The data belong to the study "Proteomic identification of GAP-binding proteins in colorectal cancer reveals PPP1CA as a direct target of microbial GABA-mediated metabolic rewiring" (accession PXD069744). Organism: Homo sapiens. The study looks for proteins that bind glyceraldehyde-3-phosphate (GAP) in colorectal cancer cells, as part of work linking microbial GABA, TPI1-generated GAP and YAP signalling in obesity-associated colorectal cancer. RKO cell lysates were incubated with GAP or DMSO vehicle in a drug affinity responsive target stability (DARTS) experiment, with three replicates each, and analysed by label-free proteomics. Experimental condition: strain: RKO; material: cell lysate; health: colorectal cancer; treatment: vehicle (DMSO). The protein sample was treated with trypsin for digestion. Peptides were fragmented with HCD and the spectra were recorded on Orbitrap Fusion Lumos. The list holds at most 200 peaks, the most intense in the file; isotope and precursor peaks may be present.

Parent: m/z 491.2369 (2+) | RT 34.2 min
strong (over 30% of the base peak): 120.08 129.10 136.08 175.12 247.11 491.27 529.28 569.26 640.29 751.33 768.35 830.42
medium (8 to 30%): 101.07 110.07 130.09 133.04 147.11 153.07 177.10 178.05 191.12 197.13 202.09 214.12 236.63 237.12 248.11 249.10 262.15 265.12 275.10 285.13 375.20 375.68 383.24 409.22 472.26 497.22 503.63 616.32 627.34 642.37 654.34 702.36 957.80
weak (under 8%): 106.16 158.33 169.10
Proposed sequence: GGVQAC(+57.02)FSR
Conf.: 99%
Theoretical neutral mass: 980.4498 Da
Share of listed intensity explained: 42%
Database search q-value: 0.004
Taxon: Homo sapiens
Termini: one end was not made by the enzyme
Order not shown by the fragments: G1-V3
Assigned peaks:
* 175.12 = y1
* 262.15 = y2
* 409.22 = y3
* 569.26 = y4
* 285.13 = y4²⁺
* 640.29 = y5
* 768.35 = y6
* 214.12 = b3
* 751.33 = y6-NH3
* 375.68 = y6-H2O²⁺
* 101.07 = imm(Q)
* 120.08 = imm(F)
* 133.04 = imm(C(cam))